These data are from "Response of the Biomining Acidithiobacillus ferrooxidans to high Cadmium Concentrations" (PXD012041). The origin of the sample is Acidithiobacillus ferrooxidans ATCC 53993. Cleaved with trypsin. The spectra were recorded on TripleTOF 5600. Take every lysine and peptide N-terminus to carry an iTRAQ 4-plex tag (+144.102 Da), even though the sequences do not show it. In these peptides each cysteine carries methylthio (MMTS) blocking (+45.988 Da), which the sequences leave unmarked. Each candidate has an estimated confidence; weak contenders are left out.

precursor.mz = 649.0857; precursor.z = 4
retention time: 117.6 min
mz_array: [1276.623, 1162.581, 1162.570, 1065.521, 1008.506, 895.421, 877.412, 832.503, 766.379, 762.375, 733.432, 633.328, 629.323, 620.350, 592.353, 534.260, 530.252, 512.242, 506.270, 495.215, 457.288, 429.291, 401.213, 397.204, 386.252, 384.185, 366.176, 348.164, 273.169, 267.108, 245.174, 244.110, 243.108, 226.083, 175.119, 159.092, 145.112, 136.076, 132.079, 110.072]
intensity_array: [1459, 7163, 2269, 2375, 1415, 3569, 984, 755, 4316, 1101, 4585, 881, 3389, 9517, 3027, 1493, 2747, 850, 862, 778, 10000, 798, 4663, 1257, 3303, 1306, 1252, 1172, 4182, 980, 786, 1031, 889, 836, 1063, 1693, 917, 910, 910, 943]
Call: QIAYLVNQGWNPGIEHVEPER [0.99]
Share of listed intensity explained: 89%; Bond coverage: 16 of 20; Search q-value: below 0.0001; From protein: Ribulose bisphosphate carboxylase small subunit (cbbS-2, B7JB29); Protein positions: 30-50; Neutral mass: 2592.314 Da
Ion assignments: 175.12 -> y1 +R | 401.21 -> y3 +PE | 530.25 -> y4 +E | 629.32 -> y5 +V | 766.38 -> y6 +H | 895.42 -> y7 +E | 1008.51 -> y8 +I | 1065.52 -> y9 +G | 1162.58 -> y10 +P | 1276.62 -> y11 +N | 273.17 -> b1 +Q | 386.25 -> b2 +I | 457.29 -> b3 +A | 620.35 -> b4 +Y | 733.43 -> b5 +L | 832.50 -> b6 +V | 384.19 -> y3-NH3 | 512.24 -> y4-H2O | 877.41 -> y7-H2O | 245.17 -> a1 | 429.29 -> a3 | 592.35 -> a4 | 243.11 -> internal NQ | 267.11 -> internal EH | 348.16 -> internal EHV-H2O | 366.18 -> internal EHV | 397.20 -> internal PGIE | 495.22 -> internal EHVE | 110.07 -> immonium H | 136.08 -> immonium Y | 159.09 -> immonium W